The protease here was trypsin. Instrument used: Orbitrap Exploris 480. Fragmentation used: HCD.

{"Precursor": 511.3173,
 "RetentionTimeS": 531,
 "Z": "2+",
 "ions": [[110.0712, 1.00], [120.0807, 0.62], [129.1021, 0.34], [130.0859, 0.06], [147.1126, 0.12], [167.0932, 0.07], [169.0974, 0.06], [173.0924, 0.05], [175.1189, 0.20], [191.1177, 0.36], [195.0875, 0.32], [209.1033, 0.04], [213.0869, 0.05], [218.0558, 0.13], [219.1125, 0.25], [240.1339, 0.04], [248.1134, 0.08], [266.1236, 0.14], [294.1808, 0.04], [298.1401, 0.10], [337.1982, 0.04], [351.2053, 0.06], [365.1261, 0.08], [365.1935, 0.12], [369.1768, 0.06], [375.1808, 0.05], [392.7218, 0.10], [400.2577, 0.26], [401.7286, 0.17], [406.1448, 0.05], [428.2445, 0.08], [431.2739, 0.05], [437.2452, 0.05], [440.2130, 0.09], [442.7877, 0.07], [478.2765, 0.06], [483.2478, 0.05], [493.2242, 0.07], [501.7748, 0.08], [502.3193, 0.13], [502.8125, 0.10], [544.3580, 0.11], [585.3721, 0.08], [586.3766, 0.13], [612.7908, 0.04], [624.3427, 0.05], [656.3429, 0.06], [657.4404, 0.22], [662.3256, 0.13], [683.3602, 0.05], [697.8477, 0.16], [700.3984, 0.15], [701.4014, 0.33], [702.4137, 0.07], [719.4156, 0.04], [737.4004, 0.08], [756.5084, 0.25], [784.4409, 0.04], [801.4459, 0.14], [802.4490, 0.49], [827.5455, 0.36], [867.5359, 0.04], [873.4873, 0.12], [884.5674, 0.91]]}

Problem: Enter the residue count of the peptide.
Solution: Length: 9 residues.

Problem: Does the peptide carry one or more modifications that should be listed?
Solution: No modifications to list.

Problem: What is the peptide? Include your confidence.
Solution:
- HGAVLLQKR | 99%

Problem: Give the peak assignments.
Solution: 110.07 (immonium H), 167.09 (a2), 175.12 (y1), 195.09 (b2), 248.11 (b3-H2O), 266.12 (b3), 337.20 (a4), 351.21 (b7-H2O^2+), 365.19 (b4), 431.27 (y3), 442.79 (y8^2+), 478.28 (b5), 544.36 (y4), 657.44 (y5), 719.42 (b7), 756.51 (y6), 827.55 (y7), 867.54 (y8-NH3), 884.57 (y8)

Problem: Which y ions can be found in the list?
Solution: y1, y3, y4, y5, y6, y7 and y8.

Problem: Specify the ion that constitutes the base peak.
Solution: Identity of m/z 110.0712: immonium H - the immonium ion of histidine.